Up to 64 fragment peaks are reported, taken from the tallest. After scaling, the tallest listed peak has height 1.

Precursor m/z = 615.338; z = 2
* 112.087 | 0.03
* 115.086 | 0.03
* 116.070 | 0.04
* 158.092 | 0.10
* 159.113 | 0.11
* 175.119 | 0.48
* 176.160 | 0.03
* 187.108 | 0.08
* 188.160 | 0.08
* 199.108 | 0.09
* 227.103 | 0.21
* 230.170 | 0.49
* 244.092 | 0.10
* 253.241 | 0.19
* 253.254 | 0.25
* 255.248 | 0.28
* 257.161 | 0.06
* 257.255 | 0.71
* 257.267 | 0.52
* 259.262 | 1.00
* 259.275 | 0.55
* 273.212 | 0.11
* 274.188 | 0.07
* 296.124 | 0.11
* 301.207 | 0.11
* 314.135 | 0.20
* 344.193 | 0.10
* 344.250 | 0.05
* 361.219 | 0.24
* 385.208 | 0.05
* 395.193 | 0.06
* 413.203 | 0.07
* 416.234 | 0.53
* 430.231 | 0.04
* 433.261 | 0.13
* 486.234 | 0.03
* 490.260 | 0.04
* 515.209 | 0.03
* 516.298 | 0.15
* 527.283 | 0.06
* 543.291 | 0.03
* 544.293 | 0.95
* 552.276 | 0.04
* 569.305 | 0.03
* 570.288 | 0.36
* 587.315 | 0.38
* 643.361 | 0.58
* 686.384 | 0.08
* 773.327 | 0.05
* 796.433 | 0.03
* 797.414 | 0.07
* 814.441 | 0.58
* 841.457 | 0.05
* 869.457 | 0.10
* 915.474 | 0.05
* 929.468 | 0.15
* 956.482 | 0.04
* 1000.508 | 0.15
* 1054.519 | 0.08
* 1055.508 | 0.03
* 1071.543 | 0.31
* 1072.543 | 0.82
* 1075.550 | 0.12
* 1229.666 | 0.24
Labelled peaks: y1 +R 175.12, y2 +V 274.19, y3 +S 361.22, y4 +E 490.26, y5 +P 587.32, y6 +V 686.38, y7 +Q 814.44, y8 +D 929.47, b1 +[TMT6plex]-A 301.21, b2 +D 416.23, b3 +Q 544.29, b4 +V 643.36, b6 +PE 869.46, b7 +S 956.48, y1-NH3 158.09, y2-NH3 257.16, y3-NH3 344.19, y5-H2O 569.31, y5-NH3 570.29, y7-H2O 796.43, y7-NH3 797.41, a1 273.21, a3 516.30, a6 841.46, prec 1229.67, internal SV-CO 159.11, internal SV 187.11, internal PE-CO 199.11, internal PE 227.10, internal DQ 244.09, internal PES-H2O 296.12, internal PES 314.14, internal VPES 413.20, imm(R-NH3) 112.09, tag ion 230.17
Candidate: [TMT6plex]-ADQVPESVR
Certainty: 99%
Close rivals: -
Modifications: a TMT 6/10/11-plex tag on the N-terminus | Theoretical neutral mass: 1228.6615 Da | Cleavages seen: 8 of 8 | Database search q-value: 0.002 | Protein: Vitellogenin (MGAL_10B083961, A0A8B6F3S5) | Residues: 830-838 | Species: Mytilus galloprovincialis | Precursor neutral mass: 1228.661 Da | Order taken from the database: none

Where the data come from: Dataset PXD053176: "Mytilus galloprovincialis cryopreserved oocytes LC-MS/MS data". Sample: Mytilus galloprovincialis. Sample conditions: material: oocytes; multiplexed conditions: seawater control, DMSO 1.5 M, ethylene glycol 1.5 M, each cryoprotectant with flash freezing or monitored slow freezing; fraction: 1. Digestion of the proteins employed trypsin. Spectra from LTQ Orbitrap Elite.